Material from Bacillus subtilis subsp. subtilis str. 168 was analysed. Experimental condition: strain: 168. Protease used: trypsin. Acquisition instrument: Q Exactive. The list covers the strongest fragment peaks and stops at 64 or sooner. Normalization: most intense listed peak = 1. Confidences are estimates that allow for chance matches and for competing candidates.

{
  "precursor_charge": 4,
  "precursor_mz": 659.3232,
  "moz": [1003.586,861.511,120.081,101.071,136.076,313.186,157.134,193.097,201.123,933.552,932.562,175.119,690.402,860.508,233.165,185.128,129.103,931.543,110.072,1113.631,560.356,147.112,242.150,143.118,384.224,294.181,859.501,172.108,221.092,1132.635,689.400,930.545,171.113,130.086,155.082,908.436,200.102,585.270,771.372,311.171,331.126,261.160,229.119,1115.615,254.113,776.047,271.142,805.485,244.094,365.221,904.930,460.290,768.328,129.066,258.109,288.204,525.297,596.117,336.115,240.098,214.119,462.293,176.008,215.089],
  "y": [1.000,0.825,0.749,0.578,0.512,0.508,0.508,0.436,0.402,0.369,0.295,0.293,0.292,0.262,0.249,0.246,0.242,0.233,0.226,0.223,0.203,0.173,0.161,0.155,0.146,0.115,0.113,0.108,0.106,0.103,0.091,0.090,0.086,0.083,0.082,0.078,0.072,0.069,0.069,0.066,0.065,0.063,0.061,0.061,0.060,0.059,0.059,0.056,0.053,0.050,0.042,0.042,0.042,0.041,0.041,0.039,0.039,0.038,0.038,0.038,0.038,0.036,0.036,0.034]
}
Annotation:
175.119 y1 +R
585.270 y5
771.372 y7 +SV
908.436 y8 +H
904.930 y15^2+
229.119 b2 +DL
201.123 a2
101.071 immonium Q
110.072 immonium H
120.081 immonium F
Likeliest peptide: DLQEAGVLFKIEDHMHSVGHSER, 0.90
Mods: none | Chemical formula: C113H176N34O37S | Theoretical neutral mass: 2633.2656 Da | Precursor mass error: -0.7 ppm | Bonds covered: 6 of 22 | Protein match: Valine--tRNA ligase (valS, Q05873) | Residues: 329-351 | Protein's organism: Bacillus subtilis | Precursor neutral mass: 2633.264 Da